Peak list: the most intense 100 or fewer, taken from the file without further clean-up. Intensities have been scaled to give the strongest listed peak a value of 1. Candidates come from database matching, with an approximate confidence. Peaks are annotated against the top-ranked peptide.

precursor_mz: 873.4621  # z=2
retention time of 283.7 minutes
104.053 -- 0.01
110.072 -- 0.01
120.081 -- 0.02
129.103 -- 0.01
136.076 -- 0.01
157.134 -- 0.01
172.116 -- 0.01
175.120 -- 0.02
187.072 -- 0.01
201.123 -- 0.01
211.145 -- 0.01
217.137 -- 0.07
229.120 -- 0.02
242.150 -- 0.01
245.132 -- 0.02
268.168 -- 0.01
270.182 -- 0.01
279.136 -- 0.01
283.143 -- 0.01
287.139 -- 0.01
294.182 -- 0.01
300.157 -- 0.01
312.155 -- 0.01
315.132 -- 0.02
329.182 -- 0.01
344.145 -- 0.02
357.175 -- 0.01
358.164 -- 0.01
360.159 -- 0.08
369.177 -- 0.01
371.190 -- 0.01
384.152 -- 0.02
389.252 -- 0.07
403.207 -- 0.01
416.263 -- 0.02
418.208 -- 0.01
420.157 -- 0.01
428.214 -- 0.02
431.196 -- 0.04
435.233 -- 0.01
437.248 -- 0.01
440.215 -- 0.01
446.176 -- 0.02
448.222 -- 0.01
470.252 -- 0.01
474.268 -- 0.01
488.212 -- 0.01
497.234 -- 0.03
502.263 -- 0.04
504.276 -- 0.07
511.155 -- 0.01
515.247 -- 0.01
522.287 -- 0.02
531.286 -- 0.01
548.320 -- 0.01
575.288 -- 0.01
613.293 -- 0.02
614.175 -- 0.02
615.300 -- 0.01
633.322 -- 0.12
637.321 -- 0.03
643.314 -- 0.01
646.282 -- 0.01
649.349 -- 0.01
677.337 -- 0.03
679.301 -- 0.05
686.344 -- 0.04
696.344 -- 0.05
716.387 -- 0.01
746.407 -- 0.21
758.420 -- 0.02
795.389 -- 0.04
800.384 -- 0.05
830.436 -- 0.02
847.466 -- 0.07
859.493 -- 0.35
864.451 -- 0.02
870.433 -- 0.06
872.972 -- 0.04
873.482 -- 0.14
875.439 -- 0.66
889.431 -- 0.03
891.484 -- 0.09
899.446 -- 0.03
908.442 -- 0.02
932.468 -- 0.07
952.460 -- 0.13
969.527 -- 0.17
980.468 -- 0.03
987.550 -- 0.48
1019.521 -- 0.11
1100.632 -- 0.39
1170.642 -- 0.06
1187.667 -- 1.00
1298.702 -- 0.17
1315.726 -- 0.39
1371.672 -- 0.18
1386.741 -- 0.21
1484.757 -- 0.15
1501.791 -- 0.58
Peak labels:
175.120 → y1
389.252 → y3
504.276 → y4
633.322 → y5
746.407 → y6
859.493 → y7
987.550 → y8
1100.632 → y9
1187.667 → y10
1315.726 → y11
1501.791 → y13
245.132 → b2
360.159 → b3
431.196 → b4
646.282 → b6
1170.642 → y10-NH3
1298.702 → y11-NH3
1484.757 → y13-NH3
217.137 → a2
864.451 → precursor-H2O²⁺
187.072 → internal DA
201.123 → internal SL
229.120 → internal ID
242.150 → internal LQ
300.157 → internal IDA
315.132 → internal DAQ
329.182 → internal QSL
358.164 → internal LED
428.214 → internal IDAQ
104.053 → imm(M)
Candidate: MIDAQSLQLLEDLTR, probability 0.99
Modified residues: none
Calculated mass: 1744.9029 Da
Error: +3.8 ppm
Intensity explained: 60%

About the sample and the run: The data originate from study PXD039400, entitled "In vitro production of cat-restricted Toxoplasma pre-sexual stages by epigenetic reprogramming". Species in the dataset: Homo sapiens and Toxoplasma gondii RH. The sample was digested using trypsin. Recorded on Q Exactive HF.